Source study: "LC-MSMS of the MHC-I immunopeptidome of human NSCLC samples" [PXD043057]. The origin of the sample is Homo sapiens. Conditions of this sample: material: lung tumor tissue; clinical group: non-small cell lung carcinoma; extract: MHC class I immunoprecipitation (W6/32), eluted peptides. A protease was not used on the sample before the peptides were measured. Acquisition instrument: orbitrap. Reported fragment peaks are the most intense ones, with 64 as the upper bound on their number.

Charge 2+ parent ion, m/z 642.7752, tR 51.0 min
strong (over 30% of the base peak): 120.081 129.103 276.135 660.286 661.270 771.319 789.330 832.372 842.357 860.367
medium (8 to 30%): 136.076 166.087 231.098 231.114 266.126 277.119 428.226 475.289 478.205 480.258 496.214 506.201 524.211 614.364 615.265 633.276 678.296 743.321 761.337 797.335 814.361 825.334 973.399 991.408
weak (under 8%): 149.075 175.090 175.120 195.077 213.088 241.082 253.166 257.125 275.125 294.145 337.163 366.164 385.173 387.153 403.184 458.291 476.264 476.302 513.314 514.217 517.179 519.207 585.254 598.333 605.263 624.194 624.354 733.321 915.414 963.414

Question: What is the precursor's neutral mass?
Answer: Multiplying (m/z − 1.00728) by 2 gives a neutral mass of 1283.536 Da.

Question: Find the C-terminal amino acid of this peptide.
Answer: Phenylalanine, symbol F.

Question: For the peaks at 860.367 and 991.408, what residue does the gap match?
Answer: Spacing 131.041 -> methionine (M), residue mass 131.040.

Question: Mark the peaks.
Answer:
120.081,imm F
166.087,y1
231.098,a2
241.082,b2-H2O
266.126,internal-QH
275.125,internal-HH
276.135,y2-H2O
277.119,y2-NH3
294.145,y2
337.163,internal-HQA
387.153,b3
403.184,internal-QHH
496.214,a4
506.201,b4-H2O
524.211,b4
633.276,a5
661.270,b5
761.337,y6
771.319,b6-H2O
789.330,b6
832.372,a7
842.357,b7-H2O
860.367,b7
963.414,a8
973.399,b8-H2O
991.408,b8

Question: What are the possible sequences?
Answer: EEQHHQAMQF
Estimated probability: 99%
Other candidates: nothing close